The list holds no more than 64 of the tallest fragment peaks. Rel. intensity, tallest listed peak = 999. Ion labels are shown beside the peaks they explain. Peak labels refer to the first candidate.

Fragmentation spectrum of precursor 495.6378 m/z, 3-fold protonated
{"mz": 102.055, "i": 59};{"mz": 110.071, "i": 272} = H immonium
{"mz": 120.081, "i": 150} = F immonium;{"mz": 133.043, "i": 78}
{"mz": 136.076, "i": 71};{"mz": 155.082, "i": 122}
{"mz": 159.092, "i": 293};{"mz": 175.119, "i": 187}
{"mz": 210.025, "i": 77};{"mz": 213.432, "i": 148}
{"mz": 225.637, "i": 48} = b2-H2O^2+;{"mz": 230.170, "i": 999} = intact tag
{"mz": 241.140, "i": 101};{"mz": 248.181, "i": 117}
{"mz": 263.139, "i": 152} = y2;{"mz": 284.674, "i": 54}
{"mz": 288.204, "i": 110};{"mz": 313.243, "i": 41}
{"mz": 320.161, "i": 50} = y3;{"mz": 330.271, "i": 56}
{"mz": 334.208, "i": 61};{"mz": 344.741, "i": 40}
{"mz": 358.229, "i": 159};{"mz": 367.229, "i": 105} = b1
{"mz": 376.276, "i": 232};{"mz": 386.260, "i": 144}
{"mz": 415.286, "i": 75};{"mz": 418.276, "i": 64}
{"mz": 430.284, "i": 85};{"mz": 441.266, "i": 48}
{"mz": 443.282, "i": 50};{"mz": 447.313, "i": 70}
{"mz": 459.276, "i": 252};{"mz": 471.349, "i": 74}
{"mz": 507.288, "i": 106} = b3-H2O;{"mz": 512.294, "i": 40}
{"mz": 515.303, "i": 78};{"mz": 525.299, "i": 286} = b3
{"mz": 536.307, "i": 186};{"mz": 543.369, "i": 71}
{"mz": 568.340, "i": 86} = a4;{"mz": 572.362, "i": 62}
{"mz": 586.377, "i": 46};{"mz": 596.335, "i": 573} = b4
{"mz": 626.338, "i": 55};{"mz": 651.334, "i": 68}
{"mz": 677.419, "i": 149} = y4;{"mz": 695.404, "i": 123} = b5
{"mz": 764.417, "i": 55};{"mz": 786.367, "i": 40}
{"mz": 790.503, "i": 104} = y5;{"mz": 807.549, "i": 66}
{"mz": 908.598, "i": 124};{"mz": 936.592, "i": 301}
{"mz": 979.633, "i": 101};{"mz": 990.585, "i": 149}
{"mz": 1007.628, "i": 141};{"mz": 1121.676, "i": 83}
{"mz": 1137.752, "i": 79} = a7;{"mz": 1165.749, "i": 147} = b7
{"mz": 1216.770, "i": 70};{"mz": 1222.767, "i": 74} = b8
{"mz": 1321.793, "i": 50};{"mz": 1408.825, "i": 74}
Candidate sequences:
  (tmt)-HTGAVLK(tmt)GPF: 99%
Mods: a TMT 6/10/11-plex tag on the N-terminus and a TMT 6/10/11-plex tag on K7; Theoretical neutral mass: 1483.8917 Da; Mass error: -0.1 ppm; Share of listed intensity explained: 43%; Bonds covered: 7 of 9; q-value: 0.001; Precursor neutral mass: 1483.892 Da

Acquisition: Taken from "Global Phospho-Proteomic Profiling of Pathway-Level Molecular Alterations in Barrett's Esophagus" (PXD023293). Sample origin: Homo sapiens. Sample conditions: material: esophageal biopsy; multiplexed: Barrett's esophagus, paired adjacent normal and non-Barrett's control biopsies. Proteolysis: trypsin. Run on Q Exactive HF-X. Peaks come from MaxQuant's processed lists, in which most multiply charged fragments are given as 1+.